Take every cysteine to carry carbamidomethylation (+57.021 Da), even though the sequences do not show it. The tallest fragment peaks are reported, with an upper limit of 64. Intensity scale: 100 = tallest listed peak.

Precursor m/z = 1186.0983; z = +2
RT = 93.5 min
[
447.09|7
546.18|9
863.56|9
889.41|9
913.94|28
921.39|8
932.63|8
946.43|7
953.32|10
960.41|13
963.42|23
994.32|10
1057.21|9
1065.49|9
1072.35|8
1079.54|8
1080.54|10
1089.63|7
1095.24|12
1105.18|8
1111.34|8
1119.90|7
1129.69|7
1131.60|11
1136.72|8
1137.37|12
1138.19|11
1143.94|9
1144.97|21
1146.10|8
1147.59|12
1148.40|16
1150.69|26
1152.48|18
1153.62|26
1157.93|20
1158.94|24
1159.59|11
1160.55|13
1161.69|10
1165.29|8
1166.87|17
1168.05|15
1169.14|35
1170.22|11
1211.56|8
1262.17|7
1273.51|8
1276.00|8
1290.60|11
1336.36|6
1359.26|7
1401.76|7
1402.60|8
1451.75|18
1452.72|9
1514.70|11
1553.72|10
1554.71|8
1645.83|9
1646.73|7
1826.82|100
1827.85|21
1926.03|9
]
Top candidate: QIADVAGAMLQIAEAAQLEDGTR
Reliability: fairly confident, 90%
PTMs: none
Molecular formula: C99H167N29O36S
Monoisotopic mass: 2370.1849 Da
Error: -1.2 ppm
Matched intensity: 35%
Bond coverage: 10 of 22
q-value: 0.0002
Observed mass: 2370.182 Da
Marked peaks: {"889.41": "y8", "953.32": "b10-NH3", "960.41": "y9", "1065.49": "y21²⁺", "1072.35": "y10-NH3", "1080.54": "b11-H2O", "1089.63": "y10", "1160.55": "y11", "1161.69": "y11 M+1", "1211.56": "b12", "1273.51": "y12", "1401.76": "y13", "1402.60": "y13 M+1", "1514.70": "y14", "1553.72": "b16", "1554.71": "b16 M+1", "1645.83": "y15", "1646.73": "y15 M+1", "1826.82": "y18-H2O", "1827.85": "y18-H2O M+1", "1926.03": "y19-H2O"}

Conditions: Protease used: trypsin. How were the ions fragmented? By CID. Fragment masses are of low resolution, good to about 0.5 m/z.